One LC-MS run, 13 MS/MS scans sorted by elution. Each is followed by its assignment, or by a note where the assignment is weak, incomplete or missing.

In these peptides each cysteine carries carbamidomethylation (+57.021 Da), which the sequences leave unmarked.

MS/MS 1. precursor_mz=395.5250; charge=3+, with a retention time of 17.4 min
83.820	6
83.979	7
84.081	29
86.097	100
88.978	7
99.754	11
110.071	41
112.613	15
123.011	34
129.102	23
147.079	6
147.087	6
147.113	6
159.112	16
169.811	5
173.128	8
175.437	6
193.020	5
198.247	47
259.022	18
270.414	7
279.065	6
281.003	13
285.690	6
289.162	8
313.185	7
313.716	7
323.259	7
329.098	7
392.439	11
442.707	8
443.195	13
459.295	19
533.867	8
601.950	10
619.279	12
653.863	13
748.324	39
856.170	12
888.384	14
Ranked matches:
1) ISVHENSENR	leaning
Fragment assignments:
86.10,immonium L/I
110.07,immonium H
173.13,a2
289.16,y2
443.20,y7 2+
619.28,y5
748.32,y6

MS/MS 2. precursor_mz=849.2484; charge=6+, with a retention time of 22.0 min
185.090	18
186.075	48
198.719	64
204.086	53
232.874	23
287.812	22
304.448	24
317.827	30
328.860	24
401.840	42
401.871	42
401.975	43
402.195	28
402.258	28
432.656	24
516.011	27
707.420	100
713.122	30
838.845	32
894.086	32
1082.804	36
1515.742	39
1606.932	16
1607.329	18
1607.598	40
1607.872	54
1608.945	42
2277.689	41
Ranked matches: not identified

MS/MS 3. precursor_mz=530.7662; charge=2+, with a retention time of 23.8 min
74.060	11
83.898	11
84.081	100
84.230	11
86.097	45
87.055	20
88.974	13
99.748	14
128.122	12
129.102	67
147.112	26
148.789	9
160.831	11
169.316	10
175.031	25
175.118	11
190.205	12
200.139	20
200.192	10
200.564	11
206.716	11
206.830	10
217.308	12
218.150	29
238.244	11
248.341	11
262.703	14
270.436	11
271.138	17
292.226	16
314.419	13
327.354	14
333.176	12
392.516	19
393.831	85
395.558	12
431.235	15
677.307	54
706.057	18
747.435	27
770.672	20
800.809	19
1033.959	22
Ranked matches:
1) VGNIDAASDAK	fairly confident
Modified residues: none; Calculated monoisotopic mass: 1059.5197 Da; Backbone bonds with an ion: 5 of 10; Stretches of unproven order: V1-N3, D5-S8
Fragment assignments:
84.08,immonium K-NH3
86.10,immonium L/I
87.06,immonium N
129.10,a2
147.11,y1
200.14,y2-H2O
218.15,y2
271.14,b3
333.18,y3
677.31,y7

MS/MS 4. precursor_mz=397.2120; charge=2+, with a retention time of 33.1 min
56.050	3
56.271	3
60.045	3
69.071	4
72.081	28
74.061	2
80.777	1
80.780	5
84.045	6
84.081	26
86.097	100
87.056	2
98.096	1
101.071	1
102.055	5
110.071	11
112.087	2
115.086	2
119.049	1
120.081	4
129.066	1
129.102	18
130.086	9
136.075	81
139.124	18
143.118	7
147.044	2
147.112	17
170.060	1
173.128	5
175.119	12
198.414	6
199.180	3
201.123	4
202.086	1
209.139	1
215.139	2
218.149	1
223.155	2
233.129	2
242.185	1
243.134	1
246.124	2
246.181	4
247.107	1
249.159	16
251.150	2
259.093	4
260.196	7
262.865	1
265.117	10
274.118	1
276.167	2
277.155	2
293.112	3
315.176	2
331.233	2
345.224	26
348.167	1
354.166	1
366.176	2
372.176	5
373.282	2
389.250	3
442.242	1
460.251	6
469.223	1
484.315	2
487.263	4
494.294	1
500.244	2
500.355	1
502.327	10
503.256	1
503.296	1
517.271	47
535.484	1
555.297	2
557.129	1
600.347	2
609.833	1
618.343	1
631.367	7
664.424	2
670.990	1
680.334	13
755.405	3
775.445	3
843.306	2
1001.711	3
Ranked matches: unassigned

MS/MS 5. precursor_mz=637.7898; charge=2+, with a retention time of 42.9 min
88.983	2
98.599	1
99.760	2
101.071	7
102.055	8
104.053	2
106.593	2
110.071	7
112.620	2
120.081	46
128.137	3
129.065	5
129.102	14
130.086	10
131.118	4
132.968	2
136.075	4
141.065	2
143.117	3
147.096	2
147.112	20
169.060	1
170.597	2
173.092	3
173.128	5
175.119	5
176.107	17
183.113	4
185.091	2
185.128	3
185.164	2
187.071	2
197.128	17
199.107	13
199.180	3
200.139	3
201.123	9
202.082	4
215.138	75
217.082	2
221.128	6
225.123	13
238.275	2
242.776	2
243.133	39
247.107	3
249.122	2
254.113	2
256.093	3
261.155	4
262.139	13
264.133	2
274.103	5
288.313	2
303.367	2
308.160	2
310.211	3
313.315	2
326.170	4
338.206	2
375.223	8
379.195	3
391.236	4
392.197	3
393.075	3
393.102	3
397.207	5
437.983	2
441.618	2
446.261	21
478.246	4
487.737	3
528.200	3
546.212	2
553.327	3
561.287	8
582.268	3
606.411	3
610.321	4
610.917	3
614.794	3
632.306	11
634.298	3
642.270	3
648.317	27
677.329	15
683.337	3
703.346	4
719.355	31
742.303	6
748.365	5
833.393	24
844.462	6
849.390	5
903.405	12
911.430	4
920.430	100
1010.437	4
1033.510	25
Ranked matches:
1) FTDNNYEMLK	tentative
Fragment assignments:
102.06,immonium E
104.05,immonium M
120.08,immonium F
129.10,y1-H2O
130.09,y1-NH3
136.08,immonium Y
147.11,y1
221.13,a2
249.12,b2
391.24,y3
683.34,y5
911.43,y7

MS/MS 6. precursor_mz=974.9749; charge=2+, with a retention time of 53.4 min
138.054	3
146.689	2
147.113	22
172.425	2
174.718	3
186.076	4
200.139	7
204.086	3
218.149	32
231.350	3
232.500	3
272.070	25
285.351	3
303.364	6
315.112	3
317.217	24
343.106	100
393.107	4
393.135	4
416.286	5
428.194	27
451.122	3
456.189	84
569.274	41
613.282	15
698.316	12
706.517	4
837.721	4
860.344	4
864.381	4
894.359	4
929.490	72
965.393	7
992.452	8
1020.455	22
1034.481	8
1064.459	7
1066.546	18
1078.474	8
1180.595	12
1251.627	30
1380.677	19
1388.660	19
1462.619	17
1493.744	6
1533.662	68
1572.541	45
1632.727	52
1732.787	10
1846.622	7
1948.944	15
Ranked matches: no peptide assigned

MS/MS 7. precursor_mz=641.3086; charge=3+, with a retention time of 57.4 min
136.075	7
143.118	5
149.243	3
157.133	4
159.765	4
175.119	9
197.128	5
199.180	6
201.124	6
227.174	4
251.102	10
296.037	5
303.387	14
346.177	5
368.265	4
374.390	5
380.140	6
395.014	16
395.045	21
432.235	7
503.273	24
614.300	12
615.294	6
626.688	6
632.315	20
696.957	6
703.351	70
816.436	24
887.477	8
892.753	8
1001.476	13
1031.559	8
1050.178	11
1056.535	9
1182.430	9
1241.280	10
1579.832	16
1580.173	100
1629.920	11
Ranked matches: no peptide assigned

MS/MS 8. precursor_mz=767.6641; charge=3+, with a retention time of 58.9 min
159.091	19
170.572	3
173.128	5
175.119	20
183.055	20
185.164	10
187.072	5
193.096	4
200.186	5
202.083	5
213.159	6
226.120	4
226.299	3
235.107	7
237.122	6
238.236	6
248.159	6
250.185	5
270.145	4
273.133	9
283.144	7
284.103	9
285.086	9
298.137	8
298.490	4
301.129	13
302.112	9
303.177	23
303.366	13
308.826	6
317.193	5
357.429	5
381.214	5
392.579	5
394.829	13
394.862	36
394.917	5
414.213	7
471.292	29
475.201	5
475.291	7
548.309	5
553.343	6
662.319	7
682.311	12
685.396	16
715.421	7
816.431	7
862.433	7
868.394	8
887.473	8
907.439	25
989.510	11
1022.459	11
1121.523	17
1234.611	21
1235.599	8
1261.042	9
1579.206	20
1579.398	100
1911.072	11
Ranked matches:
1) NSCISYSFCYECGRSVGVR	tentative
Fragment assignments:
175.12,y1
202.08,b2
475.20,b4

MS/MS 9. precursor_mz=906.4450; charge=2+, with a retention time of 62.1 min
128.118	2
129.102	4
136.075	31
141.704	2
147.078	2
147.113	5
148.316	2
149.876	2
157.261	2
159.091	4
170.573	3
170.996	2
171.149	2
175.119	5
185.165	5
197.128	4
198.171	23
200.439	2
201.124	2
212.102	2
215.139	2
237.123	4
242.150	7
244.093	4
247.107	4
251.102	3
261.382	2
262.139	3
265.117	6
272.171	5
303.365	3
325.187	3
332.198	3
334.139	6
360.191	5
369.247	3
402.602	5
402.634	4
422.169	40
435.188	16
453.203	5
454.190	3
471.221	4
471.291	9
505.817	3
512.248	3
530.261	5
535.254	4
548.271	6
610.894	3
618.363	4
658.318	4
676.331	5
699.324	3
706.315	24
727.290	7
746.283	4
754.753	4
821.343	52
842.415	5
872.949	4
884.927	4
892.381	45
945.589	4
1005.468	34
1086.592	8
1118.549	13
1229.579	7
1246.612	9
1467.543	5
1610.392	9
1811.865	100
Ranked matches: no confident match

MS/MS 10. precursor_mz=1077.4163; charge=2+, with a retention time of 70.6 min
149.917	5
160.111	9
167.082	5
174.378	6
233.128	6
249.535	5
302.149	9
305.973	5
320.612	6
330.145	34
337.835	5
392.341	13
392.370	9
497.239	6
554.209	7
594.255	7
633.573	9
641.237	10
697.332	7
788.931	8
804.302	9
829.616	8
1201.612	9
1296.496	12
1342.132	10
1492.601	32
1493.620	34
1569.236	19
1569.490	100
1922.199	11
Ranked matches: not identified

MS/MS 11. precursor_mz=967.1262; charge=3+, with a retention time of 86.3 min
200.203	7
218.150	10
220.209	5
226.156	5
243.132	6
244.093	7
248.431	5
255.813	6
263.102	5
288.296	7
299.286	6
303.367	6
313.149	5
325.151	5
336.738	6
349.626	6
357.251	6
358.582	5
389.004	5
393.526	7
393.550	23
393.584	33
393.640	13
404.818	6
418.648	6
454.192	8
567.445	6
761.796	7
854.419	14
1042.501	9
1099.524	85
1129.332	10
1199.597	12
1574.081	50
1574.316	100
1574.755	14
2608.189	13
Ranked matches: none found

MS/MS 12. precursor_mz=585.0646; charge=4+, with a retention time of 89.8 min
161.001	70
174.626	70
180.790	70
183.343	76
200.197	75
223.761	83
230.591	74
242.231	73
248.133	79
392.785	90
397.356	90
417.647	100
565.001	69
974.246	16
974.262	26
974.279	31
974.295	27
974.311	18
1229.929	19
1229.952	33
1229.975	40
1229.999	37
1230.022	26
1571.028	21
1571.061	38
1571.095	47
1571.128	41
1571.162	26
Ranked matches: no peptide assigned

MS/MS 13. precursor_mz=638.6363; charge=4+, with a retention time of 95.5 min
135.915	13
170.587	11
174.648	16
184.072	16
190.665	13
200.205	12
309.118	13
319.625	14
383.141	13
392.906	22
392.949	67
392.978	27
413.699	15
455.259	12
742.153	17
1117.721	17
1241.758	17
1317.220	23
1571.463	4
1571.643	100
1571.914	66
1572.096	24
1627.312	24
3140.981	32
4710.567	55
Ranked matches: none found

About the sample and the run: The biological source of the sample is Schistosoma mansoni. The sample: material: esophageal fragment of adult worm; time: adult, 45 days after mouse infection. Digest: trypsin. MS instrument: Q Exactive HF.